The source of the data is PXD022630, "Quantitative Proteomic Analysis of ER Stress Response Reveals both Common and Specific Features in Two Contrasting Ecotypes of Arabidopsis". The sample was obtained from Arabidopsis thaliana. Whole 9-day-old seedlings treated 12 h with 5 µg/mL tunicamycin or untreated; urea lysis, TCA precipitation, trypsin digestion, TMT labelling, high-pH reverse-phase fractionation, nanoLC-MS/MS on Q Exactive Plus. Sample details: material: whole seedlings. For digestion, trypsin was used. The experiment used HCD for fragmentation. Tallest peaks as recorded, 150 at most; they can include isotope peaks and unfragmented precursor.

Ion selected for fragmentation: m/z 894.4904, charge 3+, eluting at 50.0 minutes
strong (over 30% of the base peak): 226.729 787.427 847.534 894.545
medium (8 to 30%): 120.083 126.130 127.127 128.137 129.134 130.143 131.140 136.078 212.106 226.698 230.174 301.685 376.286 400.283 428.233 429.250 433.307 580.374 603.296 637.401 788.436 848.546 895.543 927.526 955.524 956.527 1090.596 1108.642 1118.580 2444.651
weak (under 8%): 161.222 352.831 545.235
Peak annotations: 376.286 -> y1; 433.307 -> y2; 580.374 -> y3; 637.401 -> y4; 847.534 -> y6; 1108.642 -> y8; 400.283 -> b2; 787.427 -> b7; 955.524 -> b9; 1118.580 -> b10; 927.526 -> a9; 1090.596 -> a10; 212.106 -> int. NP; 603.296 -> int. PFFNP; 120.083 -> immonium F; 136.078 -> immonium Y; 230.174 -> intact tag; 126.130 -> tag reporter; 127.127 -> tag reporter; 128.137 -> tag reporter; 129.134 -> tag reporter; 130.143 -> tag reporter; 131.140 -> tag reporter; 788.436 -> b7 13C; 848.546 -> y6 13C; 956.527 -> b9 13C
Assignment: [+229.1629]-GLAGSGN[+0.9840]PAYPGGPFFNPLGFGK[+229.1629], fairly confident
Modifications: a TMT 6/10/11-plex tag on the N-terminus, deamidation on N7 and a TMT 6/10/11-plex tag on K23
Formula: C121[13C]8H187N27[15N]2O33
Calculated monoisotopic mass: 2680.4055 Da
Intensity explained: 62%
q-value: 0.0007
Protein match: Photosystem I chlorophyll a/b-binding protein 3-1, chloroplastic (LHCA3, Q9SY97)
Species: Arabidopsis thaliana